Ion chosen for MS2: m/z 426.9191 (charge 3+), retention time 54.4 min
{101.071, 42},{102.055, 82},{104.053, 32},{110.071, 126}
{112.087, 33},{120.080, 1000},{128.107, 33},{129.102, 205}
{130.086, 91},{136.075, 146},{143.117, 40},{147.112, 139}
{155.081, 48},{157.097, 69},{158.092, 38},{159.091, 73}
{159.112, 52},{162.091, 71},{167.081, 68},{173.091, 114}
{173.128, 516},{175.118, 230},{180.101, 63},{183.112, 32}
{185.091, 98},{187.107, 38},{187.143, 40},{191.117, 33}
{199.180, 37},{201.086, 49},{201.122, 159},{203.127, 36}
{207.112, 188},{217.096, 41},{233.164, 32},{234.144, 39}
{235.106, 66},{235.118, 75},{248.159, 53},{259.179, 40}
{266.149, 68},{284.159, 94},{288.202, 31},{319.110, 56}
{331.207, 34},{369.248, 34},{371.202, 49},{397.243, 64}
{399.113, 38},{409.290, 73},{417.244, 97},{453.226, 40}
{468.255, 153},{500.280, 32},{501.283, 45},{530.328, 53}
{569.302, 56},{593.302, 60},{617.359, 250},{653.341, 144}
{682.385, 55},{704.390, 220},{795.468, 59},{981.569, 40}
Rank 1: SIPSVIITPHSK
How sure: secure, 99%
Mods: none
Molecular formula: C58H99N15O17
Theoretical neutral mass: 1277.7343 Da
Share of listed intensity explained: 31%
Cleavages seen: 9 of 11
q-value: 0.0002
Source protein: Trichohyalin-like (LOC115580185, A0A671TIU8)
Organism: Sparus aurata
Measured neutral mass: 1277.735 Da
Order not shown by the fragments: S1-I2, S4-V5
Ions assigned: imm(H) at 110.07, y1-H2O at 129.10, y1-NH3 at 130.09, y1 at 147.11, a2 at 173.13, b2-H2O at 183.11, b2 at 201.12, y2 at 234.14, internal PSV-H2O at 266.15, internal PSV at 284.16, y3 at 371.20, internal IPSV at 397.24, y4 at 468.26, y5 at 569.30, y6 at 682.39, y7 at 795.47, y9 at 981.57

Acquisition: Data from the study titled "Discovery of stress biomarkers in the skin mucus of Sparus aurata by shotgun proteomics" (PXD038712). Organism of origin: Sparus aurata. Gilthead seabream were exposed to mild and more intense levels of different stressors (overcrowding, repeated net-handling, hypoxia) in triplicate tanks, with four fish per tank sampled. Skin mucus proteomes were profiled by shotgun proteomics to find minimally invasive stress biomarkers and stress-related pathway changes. Sample details: material: skin mucus; treatment: hypoxia. The protease here was trypsin. Acquired on Q Exactive.